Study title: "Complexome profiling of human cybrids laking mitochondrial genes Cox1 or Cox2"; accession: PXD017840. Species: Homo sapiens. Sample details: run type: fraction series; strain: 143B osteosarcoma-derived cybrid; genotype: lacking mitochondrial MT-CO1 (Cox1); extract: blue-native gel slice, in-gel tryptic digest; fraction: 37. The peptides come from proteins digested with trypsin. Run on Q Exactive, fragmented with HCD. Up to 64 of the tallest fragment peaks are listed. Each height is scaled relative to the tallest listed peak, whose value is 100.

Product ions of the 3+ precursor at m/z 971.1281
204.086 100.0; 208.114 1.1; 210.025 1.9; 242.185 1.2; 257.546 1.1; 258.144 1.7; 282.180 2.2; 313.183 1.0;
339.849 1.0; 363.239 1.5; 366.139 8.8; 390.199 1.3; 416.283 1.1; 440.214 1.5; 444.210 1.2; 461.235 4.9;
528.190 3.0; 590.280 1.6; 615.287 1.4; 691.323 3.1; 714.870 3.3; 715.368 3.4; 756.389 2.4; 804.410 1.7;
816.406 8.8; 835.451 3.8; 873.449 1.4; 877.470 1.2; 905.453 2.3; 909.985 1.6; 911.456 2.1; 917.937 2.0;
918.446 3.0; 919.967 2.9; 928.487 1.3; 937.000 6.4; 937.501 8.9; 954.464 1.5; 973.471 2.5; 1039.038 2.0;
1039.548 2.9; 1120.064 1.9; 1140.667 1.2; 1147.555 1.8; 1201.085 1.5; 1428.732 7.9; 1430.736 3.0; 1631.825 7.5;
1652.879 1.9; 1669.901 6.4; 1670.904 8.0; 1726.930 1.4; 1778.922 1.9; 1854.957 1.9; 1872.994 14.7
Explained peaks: {"y3 +NEK": 390.199, "y4 +A": 461.235, "y5 +E": 590.280, "y6 +T": 691.323, "y7 +I": 804.410, "y8 +T": 905.453, "y10 +NQ": 1147.555, "y13 +PAI": 1428.732, "y13^2": 714.870, "b2 +KI": 242.185, "y2-H2O": 258.144, "y4-NH3": 444.210, "oxonium HexNAc": 204.086, "oxonium HexHexNAc": 366.139, "oxonium Hex2HexNAc": 528.190, "Y0^2": 835.451, "Y1^2": 937.000, "Y0": 1669.901, "Y1": 1872.994, "int IPA": 282.180, "y13^2 M+1": 715.368, "Y1^2 M+1": 937.501, "Y0 M+1": 1670.904}
Interpretation: KIPAINQTITEANEK with an N-glycan of about 1241 Da, composition not settled
Posterior probability: 0.90
Observed mass: 2910.362 Da